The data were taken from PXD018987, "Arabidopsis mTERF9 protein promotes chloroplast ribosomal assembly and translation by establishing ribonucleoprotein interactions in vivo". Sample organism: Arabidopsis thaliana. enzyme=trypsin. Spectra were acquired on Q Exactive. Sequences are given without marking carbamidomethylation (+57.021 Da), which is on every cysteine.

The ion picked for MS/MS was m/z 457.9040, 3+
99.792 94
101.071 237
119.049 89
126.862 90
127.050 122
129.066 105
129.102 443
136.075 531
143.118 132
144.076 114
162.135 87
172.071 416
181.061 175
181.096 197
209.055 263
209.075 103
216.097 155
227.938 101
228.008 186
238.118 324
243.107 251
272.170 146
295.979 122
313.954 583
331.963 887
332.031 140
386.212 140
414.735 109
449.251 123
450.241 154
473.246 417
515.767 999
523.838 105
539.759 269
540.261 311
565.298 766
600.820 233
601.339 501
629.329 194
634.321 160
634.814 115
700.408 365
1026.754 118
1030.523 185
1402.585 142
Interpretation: NGAVDSQVKSNPR [0.99]
Modified residues: none
Monoisotopic mass: 1370.6902 Da
Precursor error: -0.1 ppm
Bonds covered: 10 of 12
Observed mass: 1370.690 Da
Order taken from the database: D5-S6, P12-R13
Assigned peaks: 272.170: y2; 386.212: y3; 473.246: y4; 601.339: y5; 700.408: y6; 414.735: y7++; 1030.523: y9; 515.767: y9++; 565.298: y10++; 600.820: y11++; 629.329: y12++; 172.071: b2; 243.107: b3; 449.251: y8-H2O++; 144.076: a2; 129.066: int. GA; 216.097: int. SQ; 101.071: immonium Q